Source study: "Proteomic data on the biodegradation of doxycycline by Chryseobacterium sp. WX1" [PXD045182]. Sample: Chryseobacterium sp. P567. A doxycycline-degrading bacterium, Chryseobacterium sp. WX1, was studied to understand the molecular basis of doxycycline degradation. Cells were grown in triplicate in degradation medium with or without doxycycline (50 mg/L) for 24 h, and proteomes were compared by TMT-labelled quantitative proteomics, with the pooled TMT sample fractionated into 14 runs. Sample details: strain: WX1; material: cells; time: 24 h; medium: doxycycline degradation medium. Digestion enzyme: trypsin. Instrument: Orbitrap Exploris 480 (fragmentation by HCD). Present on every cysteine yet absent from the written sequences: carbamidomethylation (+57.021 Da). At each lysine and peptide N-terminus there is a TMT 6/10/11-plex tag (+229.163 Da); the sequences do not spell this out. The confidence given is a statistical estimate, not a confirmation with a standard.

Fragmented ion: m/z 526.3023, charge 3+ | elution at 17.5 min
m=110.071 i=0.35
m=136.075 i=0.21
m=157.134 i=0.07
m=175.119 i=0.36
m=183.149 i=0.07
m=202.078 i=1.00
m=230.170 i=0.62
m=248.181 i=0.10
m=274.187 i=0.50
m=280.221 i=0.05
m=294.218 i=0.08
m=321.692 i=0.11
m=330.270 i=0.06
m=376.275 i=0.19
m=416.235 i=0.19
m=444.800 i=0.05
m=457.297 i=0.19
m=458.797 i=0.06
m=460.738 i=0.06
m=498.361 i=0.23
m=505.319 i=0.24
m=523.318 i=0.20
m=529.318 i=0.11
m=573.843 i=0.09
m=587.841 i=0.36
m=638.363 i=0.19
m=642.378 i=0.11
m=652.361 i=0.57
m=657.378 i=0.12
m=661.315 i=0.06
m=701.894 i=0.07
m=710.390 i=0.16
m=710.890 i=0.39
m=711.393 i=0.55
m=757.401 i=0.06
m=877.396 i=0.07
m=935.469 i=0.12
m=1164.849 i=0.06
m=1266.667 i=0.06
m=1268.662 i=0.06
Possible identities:
1) KLSEEEEVR: 99%
PTMs: only the fixed ones | Molecular formula: C62[13C]8H119N15[15N]2O23 | Theoretical neutral mass: 1575.8874 Da | Error: -1.5 ppm | Share of listed intensity explained: 36% | Cleavages seen: 7 of 8 | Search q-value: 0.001 | Termini: one end was not made by the enzyme
Assignments:
m=110.071 i=0.35 (?)
m=136.075 i=0.21 (?)
m=157.134 i=0.07 (?)
m=175.119 i=0.36 (y1)
m=183.149 i=0.07 (?)
m=202.078 i=1.00 (?)
m=230.170 i=0.62 (intact tag)
m=248.181 i=0.10 (?)
m=274.187 i=0.50 (y2)
m=280.221 i=0.05 (?)
m=294.218 i=0.08 (b1^2)
m=321.692 i=0.11 (?)
m=330.270 i=0.06 (?)
m=376.275 i=0.19 (?)
m=416.235 i=0.19 (?)
m=444.800 i=0.05 (?)
m=457.297 i=0.19 (?)
m=458.797 i=0.06 (b4^2)
m=460.738 i=0.06 (?)
m=498.361 i=0.23 (?)
m=505.319 i=0.24 (?)
m=523.318 i=0.20 (b5^2)
m=529.318 i=0.11 (?)
m=573.843 i=0.09 (?)
m=587.841 i=0.36 (b6^2)
m=638.363 i=0.19 (?)
m=642.378 i=0.11 (?)
m=652.361 i=0.57 (b7^2)
m=657.378 i=0.12 (?)
m=661.315 i=0.06 (y5)
m=701.894 i=0.07 (b8^2)
m=710.390 i=0.16 (?)
m=710.890 i=0.39 (?)
m=711.393 i=0.55 (?)
m=757.401 i=0.06 (?)
m=877.396 i=0.07 (y7)
m=935.469 i=0.12 (?)
m=1164.849 i=0.06 (?)
m=1266.667 i=0.06 (?)
m=1268.662 i=0.06 (?)